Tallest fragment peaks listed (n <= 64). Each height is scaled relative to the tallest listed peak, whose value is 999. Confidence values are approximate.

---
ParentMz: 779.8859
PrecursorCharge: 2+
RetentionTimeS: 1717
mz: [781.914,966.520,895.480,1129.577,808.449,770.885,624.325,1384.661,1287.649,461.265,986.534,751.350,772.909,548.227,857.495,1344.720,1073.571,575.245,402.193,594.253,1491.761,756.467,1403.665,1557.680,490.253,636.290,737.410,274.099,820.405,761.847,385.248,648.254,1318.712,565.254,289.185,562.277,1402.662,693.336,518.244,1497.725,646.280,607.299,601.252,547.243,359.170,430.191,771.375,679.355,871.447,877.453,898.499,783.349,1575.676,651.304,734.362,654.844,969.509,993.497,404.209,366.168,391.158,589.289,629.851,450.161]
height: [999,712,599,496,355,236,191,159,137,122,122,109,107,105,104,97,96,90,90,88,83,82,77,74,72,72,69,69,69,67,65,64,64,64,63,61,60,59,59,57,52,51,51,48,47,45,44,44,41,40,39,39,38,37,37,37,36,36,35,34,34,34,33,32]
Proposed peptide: GVDGTYASALYTAAAK
P(correct): 99%
PTMs: none
Molecular formula: C69H107N17O24
Calculated monoisotopic mass: 1557.7675 Da
Matched intensity: 52%
Backbone bonds with an ion: 10 of 15
Species: Periconia digitata
Neutral mass: 1557.757 Da
Peptide ends: one end was not made by the enzyme
Order not shown by the fragments: G1-V2, G4-T5, T12-A13, A14-K16
Annotated peaks: 274.099 = int. DGT | 289.185 = y3+ | 402.193 = a5+ | 430.191 = b5+ | 461.265 = y5+ | 575.245 = b6-H2O+ | 607.299 = y6-NH3+ | 624.325 = y6+ | 646.280 = b7-H2O+ | 693.336 = y14-NH3++ | 737.410 = y7+ | 770.885 = precursor-H2O++ | 771.375 = precursor-NH3++ | 808.449 = y8+ | 877.453 = y9-H2O+ | 895.480 = y9+ | 966.520 = y10+ | 1129.577 = y11+ | 1287.649 = y13+ | 1384.661 = y14-H2O+ | 1402.662 = y14+ | 1403.665 = y14+ isotope

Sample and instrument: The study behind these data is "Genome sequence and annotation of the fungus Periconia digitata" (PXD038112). Sample source (organism): Periconia digitata. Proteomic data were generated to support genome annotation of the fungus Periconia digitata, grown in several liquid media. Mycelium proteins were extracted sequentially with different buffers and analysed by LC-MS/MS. The sample: strain: Y3 (CNCM I-4278); material: mycelium. Cleaved with trypsin. Recorded on timsTOF Pro.